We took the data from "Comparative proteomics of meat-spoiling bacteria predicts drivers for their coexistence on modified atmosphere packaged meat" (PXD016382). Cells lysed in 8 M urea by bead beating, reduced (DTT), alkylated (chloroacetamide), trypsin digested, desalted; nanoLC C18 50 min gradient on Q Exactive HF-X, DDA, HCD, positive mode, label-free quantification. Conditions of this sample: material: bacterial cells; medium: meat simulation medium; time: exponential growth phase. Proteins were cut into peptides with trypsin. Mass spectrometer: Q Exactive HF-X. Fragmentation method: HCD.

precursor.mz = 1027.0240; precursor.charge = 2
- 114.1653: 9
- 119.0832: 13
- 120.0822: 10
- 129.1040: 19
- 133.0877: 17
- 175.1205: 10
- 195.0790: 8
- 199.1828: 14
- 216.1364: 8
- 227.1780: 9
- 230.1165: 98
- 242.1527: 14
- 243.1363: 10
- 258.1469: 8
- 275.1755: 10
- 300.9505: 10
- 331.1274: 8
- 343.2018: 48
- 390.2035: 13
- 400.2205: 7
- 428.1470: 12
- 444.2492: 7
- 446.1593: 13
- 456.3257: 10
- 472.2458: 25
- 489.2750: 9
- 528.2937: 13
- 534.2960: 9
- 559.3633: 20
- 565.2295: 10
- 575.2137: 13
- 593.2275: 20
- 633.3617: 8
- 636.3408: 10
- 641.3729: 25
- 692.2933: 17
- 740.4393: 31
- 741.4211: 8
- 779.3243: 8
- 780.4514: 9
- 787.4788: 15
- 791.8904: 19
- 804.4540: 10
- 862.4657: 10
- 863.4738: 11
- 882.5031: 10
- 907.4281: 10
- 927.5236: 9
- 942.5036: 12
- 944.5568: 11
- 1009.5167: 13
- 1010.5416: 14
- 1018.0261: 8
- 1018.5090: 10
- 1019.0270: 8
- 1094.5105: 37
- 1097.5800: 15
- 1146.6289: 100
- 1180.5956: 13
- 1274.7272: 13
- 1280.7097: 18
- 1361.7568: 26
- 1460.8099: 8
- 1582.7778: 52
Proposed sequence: SGADDFVSKPFDLDILSAR
Est. probability: 90%
PTMs: none; Elemental formula: C91H141N23O31; Mass error: +8.3 ppm; Explained intensity: 32%; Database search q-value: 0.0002; Source protein: Response regulator transcription factor (RAK27_04955, A0AAW9JN19); Precursor neutral mass: 2052.033 Da; Stretches of unproven order: S1-D4, P10-D12, L13-D14, I15-A18
Identified fragments:
- 114.1653: 9 (?)
- 119.0832: 13 (?)
- 120.0822: 10 (immonium F)
- 129.1040: 19 (?)
- 133.0877: 17 (?)
- 175.1205: 10 (y(1))
- 195.0790: 8 (?)
- 199.1828: 14 (?)
- 216.1364: 8 (?)
- 227.1780: 9 (?)
- 230.1165: 98 (?)
- 242.1527: 14 (?)
- 243.1363: 10 (?)
- 258.1469: 8 (?)
- 275.1755: 10 (?)
- 300.9505: 10 (?)
- 331.1274: 8 (b(4))
- 343.2018: 48 (?)
- 390.2035: 13 (?)
- 400.2205: 7 (?)
- 428.1470: 12 (b(5)-H2O)
- 444.2492: 7 (?)
- 446.1593: 13 (b(5))
- 456.3257: 10 (?)
- 472.2458: 25 (?)
- 489.2750: 9 (?)
- 528.2937: 13 (?)
- 534.2960: 9 (?)
- 559.3633: 20 (y(5))
- 565.2295: 10 (a(6))
- 575.2137: 13 (b(6)-H2O)
- 593.2275: 20 (b(6))
- 633.3617: 8 (?)
- 636.3408: 10 (?)
- 641.3729: 25 (?)
- 692.2933: 17 (b(7))
- 740.4393: 31 (?)
- 741.4211: 8 (?)
- 779.3243: 8 (b(8))
- 780.4514: 9 (?)
- 787.4788: 15 (y(7))
- 791.8904: 19 (?)
- 804.4540: 10 (y(14)^2)
- 862.4657: 10 (?)
- 863.4738: 11 (?)
- 882.5031: 10 (?)
- 907.4281: 10 (b(9))
- 927.5236: 9 (?)
- 942.5036: 12 (?)
- 944.5568: 11 (?)
- 1009.5167: 13 (?)
- 1010.5416: 14 (?)
- 1018.0261: 8 (parent-H2O^2)
- 1018.5090: 10 (parent-NH3^2)
- 1019.0270: 8 (?)
- 1094.5105: 37 (?)
- 1097.5800: 15 (?)
- 1146.6289: 100 (y(10))
- 1180.5956: 13 (?)
- 1274.7272: 13 (y(11))
- 1280.7097: 18 (?)
- 1361.7568: 26 (y(12))
- 1460.8099: 8 (y(13))
- 1582.7778: 52 (?)